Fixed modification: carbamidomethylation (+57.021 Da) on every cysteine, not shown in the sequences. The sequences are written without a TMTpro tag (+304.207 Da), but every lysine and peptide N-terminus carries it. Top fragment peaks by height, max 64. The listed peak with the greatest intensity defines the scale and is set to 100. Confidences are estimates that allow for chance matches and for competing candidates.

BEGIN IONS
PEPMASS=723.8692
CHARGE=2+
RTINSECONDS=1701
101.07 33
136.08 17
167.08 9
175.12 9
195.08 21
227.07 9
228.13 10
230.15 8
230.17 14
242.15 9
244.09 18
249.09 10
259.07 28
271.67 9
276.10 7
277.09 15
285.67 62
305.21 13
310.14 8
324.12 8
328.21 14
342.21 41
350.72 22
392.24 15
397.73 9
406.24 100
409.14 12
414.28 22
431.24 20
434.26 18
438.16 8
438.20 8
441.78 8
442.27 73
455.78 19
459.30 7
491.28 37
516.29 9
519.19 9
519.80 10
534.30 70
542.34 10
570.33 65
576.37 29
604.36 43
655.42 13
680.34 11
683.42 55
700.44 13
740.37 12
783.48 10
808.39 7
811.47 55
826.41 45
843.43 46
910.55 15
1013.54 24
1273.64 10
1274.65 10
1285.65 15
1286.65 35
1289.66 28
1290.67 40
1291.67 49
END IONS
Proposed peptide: HQLQVQM(ox)EN
Confidence: 99%
Runners-up: -
Mods: oxidation on M7
Chemical formula: C54[13C]7H100N16[15N]2O20S
Calculated mass: 1445.7258 Da
Precursor mass error: -1.3 ppm
Matched intensity: 36%
Backbone bonds with an ion: 6 of 8
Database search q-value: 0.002
Organism: Homo sapiens
Precursor neutral mass: 1445.724 Da
Fragment assignments:
mz,ion
101.07,Imm-Q
244.09,y2-H2O
305.21,tag ion
397.73,b4-NH3²⁺
406.24,b4²⁺
409.14,y3
414.28,a1
442.27,b1
455.78,b5²⁺
519.19,y4-H2O
519.80,b6²⁺
542.34,a2
570.33,b2
655.42,a3
683.42,b3
783.48,a4
811.47,b4
910.55,b5

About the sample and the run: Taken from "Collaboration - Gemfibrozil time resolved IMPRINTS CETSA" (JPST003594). organism=Homo sapiens. Recorded for this sample: strain: PC3; fraction: 5. Enzyme used for proteolysis: trypsin. Instrument = Q Exactive; fragmentation = HCD.